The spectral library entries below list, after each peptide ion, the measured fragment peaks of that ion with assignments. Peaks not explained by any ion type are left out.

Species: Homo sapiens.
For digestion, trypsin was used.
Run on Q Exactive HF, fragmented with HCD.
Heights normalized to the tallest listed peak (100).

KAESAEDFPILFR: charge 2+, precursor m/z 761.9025
175.119 66 y1
645.411 51 y5
753.386 45 p-NH3²⁺
792.479 100 y6
907.508 35 y7
1036.549 40 y8
1107.585 31 y9
1194.618 56 y10
1323.661 46 y11
1394.699 53 y12
Posterior probability: 0.99

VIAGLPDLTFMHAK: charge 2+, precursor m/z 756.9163
110.072 36 immonium H
120.081 55 immonium F
129.103 43 y1-H2O
130.087 16 y1-NH3
147.113 29 y1
171.113 16 int(GL)
185.165 88 a2
201.124 31 y2-NH3
213.087 22 int(PD)
213.160 49 b2
242.150 48 int(IAG)
313.224 25 a4
341.219 61 b4
486.251 21 y4
734.367 16 y6
847.452 23 y7
1059.532 100 y9
1300.680 22 y12
Posterior probability: 0.99

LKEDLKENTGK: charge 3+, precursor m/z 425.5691
129.103 100 y1-H2O
130.087 16 y1-NH3
147.113 29 y1
204.135 7 y2
242.188 7 b2
245.077 3 int(ED)
305.183 4 y3
330.170 3 y6-NH3²⁺
338.686 5 y6²⁺
373.173 4 int(KED)
387.876 2 y10³⁺
395.228 17 y7²⁺
419.224 6 y4
486.257 10 b4
508.257 13 y9-H2O²⁺
517.264 8 y9²⁺
530.259 5 y5-H2O
531.248 2 y5-NH3
548.268 21 y5
572.799 4 y10-NH3²⁺
581.311 14 y10²⁺
676.364 11 y6
789.445 4 y7
904.472 5 y8
Posterior probability: 0.99

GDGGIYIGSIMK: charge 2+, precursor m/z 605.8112
129.103 37 y1-H2O
130.087 19 y1-NH3
136.076 36 immonium Y
147.113 32 y1
173.056 19 b2
201.124 18 int(SI)
228.135 23 int(GGI)
230.078 17 b3
240.135 17 int(IGS-H2O)
249.161 20 int(IY-CO)
258.145 17 int(IGS)
269.089 37 b4-H2O
277.156 15 int(IY)
278.154 36 y2
287.099 32 b4
421.209 12 int(YIGS)
535.295 66 y5
648.377 47 y6
811.440 100 y7
Posterior probability: 0.99

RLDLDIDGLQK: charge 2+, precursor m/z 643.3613
129.103 100 y1-H2O
130.087 49 y1-NH3
147.113 68 y1
258.145 32 y2-NH3
613.334 25 b5
841.443 32 b7
898.462 38 b8
983.557 21 a9
1011.548 26 b9
Posterior probability: 0.99